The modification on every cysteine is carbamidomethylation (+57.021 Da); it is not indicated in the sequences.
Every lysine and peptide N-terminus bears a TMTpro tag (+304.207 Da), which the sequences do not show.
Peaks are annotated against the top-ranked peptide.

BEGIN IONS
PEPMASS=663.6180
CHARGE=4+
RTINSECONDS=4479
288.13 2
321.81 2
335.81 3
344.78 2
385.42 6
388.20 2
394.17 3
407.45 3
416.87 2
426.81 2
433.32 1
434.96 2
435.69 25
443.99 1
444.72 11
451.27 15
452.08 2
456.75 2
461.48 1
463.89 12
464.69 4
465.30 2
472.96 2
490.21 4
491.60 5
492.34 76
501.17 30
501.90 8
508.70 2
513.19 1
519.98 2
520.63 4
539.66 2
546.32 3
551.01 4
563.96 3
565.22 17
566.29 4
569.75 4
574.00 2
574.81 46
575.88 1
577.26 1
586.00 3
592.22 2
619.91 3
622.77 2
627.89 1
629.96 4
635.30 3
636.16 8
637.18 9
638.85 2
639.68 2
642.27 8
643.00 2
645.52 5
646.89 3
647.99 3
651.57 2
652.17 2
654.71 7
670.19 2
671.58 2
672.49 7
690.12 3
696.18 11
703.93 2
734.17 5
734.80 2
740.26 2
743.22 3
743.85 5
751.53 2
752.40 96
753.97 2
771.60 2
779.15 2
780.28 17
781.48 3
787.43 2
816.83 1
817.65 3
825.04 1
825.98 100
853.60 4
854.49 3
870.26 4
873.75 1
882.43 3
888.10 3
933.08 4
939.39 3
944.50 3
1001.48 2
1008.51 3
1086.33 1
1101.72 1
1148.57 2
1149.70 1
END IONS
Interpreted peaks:
825.98 y12(2+)
752.40 y11(2+)
574.81 b8(2+)
501.17 b7(2+)
565.22 y2
451.27 y1
444.72 b6(2+)
636.16 y3
933.08 y14(2+)
566.29 y2 M+1
490.21 b2
882.43 y13(2+)
1148.57 b8
787.43 b5
452.08 y1 M+1
703.93 y10(2+)
1149.70 b8 M+1
Assignment: ANPTVTLFPPSSEELQANK
How sure: confident
Alternatives: none
Molecular formula: C106[13C]14H193N25[15N]4O37
Share of listed intensity explained: 49%
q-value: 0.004
Observed mass: 2650.443 Da
Stretches of unproven order: A1-N2, P3-V5, P10-Q16

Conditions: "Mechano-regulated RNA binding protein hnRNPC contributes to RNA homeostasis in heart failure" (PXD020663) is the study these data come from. The sample comes from Homo sapiens. Protease for the digest: trypsin. MS instrument: Orbitrap Fusion Lumos | fragmentation: CID. MS2 resolution: low (0.5 m/z tolerance).